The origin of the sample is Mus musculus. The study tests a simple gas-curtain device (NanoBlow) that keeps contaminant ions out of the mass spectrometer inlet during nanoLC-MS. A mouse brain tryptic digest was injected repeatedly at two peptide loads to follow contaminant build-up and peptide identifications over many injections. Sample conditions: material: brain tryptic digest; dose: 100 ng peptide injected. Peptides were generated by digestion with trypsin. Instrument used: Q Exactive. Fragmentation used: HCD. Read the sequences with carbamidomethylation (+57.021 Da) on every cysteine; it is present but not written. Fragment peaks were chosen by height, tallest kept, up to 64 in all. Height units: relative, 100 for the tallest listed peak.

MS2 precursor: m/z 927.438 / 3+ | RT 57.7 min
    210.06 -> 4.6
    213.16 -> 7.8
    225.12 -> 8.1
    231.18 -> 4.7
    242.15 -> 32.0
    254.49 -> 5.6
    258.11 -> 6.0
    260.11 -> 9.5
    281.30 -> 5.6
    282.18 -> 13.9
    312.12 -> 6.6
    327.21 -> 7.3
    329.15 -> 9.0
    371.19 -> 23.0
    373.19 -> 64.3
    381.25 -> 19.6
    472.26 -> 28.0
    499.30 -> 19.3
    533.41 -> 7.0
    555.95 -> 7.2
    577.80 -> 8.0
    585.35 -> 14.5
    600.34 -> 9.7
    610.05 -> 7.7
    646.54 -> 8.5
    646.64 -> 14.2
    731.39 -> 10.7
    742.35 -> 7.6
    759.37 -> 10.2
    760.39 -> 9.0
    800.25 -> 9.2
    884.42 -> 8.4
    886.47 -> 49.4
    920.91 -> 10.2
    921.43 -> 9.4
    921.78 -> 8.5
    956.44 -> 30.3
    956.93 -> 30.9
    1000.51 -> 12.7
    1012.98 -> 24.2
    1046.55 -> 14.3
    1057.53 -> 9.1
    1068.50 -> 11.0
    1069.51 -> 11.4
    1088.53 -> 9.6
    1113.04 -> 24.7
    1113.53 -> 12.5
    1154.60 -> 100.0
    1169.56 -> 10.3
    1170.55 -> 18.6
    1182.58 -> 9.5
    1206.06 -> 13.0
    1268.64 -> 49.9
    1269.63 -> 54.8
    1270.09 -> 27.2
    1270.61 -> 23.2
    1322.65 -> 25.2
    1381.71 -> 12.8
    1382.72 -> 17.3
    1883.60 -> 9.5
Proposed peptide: LQEANAQ[Deamidated]LAEQTCPHDLEMTPVQR
Match confidence: 0.60
Other candidates: LQEAN[Deamidated]AQLAEQTCPHDLEMTPVQR (0.30); LQEANAQLAEQTCPHDLEMTPVQR selected as M+1 (0.05)
Protein's organism: Mus musculus
Precursor neutral mass: 2779.292 Da
Peak identities (top candidate): 225.12 [b2-NH3], 242.15 [b2], 329.15 [internal-QEA], 371.19 [b3], 499.30 [y4], 600.34 [y5], 731.39 [y6], 920.91 [y15++], 921.43 [parent-H2O+++], 921.78 [parent-NH3+++], 956.44 [y16++], 1012.98 [y17++], 1068.50 [y18-H2O++], 1069.51 [b10], 1088.53 [y9], 1113.04 [y19++], 1270.09 [y22++], 1322.65 [y11]